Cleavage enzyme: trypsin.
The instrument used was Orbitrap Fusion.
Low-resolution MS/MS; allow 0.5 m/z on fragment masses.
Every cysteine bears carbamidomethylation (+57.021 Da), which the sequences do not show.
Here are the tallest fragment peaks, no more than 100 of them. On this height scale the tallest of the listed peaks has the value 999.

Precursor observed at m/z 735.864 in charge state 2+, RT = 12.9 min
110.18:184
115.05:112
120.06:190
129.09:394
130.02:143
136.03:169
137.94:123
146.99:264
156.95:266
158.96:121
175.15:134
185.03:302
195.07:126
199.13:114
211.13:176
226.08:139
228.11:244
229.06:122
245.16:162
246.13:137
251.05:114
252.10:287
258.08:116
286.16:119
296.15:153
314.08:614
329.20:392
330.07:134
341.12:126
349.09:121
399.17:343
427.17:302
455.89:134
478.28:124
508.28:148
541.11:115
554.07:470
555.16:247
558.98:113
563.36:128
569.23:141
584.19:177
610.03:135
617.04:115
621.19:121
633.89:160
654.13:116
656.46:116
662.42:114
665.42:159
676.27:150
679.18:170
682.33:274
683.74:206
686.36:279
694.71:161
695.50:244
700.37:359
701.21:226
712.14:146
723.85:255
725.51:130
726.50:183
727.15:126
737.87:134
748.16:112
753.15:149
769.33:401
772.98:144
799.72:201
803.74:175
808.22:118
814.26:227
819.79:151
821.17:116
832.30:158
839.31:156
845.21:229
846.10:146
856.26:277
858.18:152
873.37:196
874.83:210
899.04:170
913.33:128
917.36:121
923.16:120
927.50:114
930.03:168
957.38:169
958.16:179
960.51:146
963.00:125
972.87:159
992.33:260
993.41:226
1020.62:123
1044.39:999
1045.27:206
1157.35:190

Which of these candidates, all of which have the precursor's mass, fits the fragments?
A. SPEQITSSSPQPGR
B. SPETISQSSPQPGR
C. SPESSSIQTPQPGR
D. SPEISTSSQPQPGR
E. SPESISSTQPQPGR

Answer: D (SPEISTSSQPQPGR). The b and y ions that match come to 9 for A, 8 for B, 7 for C, 13 for D and 9 for E.

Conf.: high, 99%
Assignments:
y1 +R: 175.15
y3 +PG: 329.20
y5 +PQ: 554.07
y6 +Q: 682.33
y7 +S: 769.33
y9 +TS: 957.38
y10 +S: 1044.39
b2 +SP: 185.03
b3 +E: 314.08
b4 +I: 427.17
b9: 917.36
y8-17: 839.31
b3-18: 296.15
a3: 286.16
a4: 399.17
a2 or y1-18: 156.95
y10 isotope: 1045.27